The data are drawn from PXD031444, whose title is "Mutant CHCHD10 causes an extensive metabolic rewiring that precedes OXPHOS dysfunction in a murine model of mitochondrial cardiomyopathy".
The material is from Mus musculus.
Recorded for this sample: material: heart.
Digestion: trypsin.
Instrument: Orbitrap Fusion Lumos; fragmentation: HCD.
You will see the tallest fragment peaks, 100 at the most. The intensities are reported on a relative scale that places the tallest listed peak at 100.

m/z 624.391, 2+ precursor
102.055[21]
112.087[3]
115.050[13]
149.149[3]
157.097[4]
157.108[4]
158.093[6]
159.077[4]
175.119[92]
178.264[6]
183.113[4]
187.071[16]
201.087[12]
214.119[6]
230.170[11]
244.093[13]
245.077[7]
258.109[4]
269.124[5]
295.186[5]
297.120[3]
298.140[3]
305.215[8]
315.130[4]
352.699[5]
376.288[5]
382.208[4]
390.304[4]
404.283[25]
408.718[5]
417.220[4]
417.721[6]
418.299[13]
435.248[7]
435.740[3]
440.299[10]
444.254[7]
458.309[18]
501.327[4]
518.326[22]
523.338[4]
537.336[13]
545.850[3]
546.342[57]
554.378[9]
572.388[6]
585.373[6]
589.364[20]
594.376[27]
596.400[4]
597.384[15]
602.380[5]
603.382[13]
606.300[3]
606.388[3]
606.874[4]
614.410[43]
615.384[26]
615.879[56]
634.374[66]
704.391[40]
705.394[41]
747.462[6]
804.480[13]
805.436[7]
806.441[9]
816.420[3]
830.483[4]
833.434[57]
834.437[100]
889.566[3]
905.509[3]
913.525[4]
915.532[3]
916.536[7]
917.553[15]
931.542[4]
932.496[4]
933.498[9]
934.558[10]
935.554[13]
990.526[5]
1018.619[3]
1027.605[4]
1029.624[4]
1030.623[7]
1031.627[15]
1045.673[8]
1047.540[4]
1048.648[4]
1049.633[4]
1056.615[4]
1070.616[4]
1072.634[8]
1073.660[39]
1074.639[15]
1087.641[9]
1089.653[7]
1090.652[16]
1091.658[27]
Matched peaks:
m/z 175.119: y1
m/z 501.327: y4
m/z 614.410: y5
m/z 830.483: y7
m/z 418.299: b1
m/z 634.374: b3
m/z 747.462: b4
m/z 804.480: b5
m/z 1073.660: b7
m/z 537.336: b7(2+)
m/z 157.108: y1-18
m/z 158.093: y1-17
m/z 597.384: y5-17
m/z 390.304: a1
m/z 1045.673: a7
m/z 615.384: p-18(2+)
m/z 615.879: p-17(2+)
m/z 440.299: int(IGIR)
m/z 112.087: Imm-R-17
m/z 305.215: cleaved tag
Likeliest peptide: [+304.2071]-LTDIGIRR
Estimated probability: 99%
PTMs: a TMTpro tag on the N-terminus
Theoretical neutral mass: 1246.7682 Da
Matched intensity: 33%
Backbone bonds with an ion: 5 of 7
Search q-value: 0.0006
From protein: Long-chain specific acyl-CoA dehydrogenase, mitochondrial (Acadl, A0A0R4J083)
Protein's organism: Mus musculus
Order taken from the database: T2-D3, I6-R7